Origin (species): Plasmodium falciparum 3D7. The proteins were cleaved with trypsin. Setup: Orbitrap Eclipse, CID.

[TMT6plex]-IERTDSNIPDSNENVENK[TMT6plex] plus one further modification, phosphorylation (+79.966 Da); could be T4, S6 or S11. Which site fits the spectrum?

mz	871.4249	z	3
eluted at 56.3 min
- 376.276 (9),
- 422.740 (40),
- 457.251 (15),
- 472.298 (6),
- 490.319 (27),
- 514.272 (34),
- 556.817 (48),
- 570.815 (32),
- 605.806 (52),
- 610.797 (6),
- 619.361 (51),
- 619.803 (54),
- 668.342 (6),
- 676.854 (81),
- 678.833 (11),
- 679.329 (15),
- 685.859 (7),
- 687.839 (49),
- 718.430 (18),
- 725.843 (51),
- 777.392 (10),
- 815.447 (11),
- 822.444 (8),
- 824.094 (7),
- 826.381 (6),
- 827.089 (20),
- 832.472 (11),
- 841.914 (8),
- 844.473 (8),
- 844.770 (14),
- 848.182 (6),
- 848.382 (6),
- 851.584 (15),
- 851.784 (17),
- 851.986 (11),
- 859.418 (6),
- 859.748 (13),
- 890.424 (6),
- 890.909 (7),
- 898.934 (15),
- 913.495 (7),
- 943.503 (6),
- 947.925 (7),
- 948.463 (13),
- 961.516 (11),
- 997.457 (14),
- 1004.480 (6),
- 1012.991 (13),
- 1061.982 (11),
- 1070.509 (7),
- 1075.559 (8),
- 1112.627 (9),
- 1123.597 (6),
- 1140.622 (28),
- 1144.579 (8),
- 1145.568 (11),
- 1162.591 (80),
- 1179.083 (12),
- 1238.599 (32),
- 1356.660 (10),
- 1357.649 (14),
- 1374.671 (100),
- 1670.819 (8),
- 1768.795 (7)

The modification is on S6: [TMT6plex]-IERTDS[Phospho]NIPDSNENVENK[TMT6plex]. Agreement with b5++ at 422.740, b5 at 844.473 and y13 at 1768.795 is found for S6 but not for T4. The signal assigned to b8++ at 619.803, y8 at 1162.591 and y10 at 1374.671 is compatible with S6 and not with S11.

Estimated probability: 99%
Assigned peaks:
m/z 376.276: y1
m/z 490.319: y2
m/z 619.361: y3
m/z 718.430: y4
m/z 832.472: y5
m/z 961.516: y6
m/z 1075.559: y7
m/z 1162.591: y8
m/z 1374.671: y10
m/z 687.839: y10++
m/z 1768.795: y13
m/z 472.298: b2
m/z 844.473: b5
m/z 422.740: b5++
m/z 1238.599: b8
m/z 619.803: b8++
m/z 725.843: b10++
m/z 826.381: b12++
m/z 890.909: b13++
m/z 947.925: b14++
m/z 997.457: b15++
m/z 1061.982: b16++
m/z 815.447: y5-NH3
m/z 943.503: y6-H2O
m/z 1144.579: y8-H2O
m/z 1145.568: y8-NH3
m/z 1356.660: y10-H2O
m/z 1357.649: y10-NH3
m/z 678.833: y10-H2O++
m/z 679.329: y10-NH3++
m/z 1670.819: y13-H3PO4
m/z 913.495: b6-H3PO4
m/z 457.251: b6-H3PO4++
m/z 514.272: b7-H3PO4++
m/z 1140.622: b8-H3PO4
m/z 570.815: b8-H3PO4++
m/z 610.797: b8-H2O++
m/z 676.854: b10-H3PO4++
m/z 777.392: b12-H3PO4++
m/z 841.914: b13-H3PO4++
m/z 898.934: b14-H3PO4++
m/z 948.463: b15-H3PO4++
m/z 1012.991: b16-H3PO4++